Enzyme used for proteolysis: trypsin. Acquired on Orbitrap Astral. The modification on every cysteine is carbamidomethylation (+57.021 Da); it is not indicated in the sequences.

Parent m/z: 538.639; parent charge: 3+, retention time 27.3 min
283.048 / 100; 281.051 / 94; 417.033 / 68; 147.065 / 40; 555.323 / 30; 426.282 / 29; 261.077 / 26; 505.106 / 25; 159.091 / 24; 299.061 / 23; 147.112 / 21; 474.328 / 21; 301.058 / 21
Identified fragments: {"147.11": "y1 +K", "474.33": "y4 +ILT", "426.28": "b4", "555.32": "b5 +E", "159.09": "imm(W)"}
Plausible peptides:
1. RGLVEQGDWVILTK (prob. 90%)
Modified residues: none
Chemical formula: C73H120N20O21
Calculated mass: 1612.8937 Da
Cleavages seen: 4 of 13
Neutral mass: 1612.895 Da
Order taken from the database: R1-V4, Q6-V10, I11-T13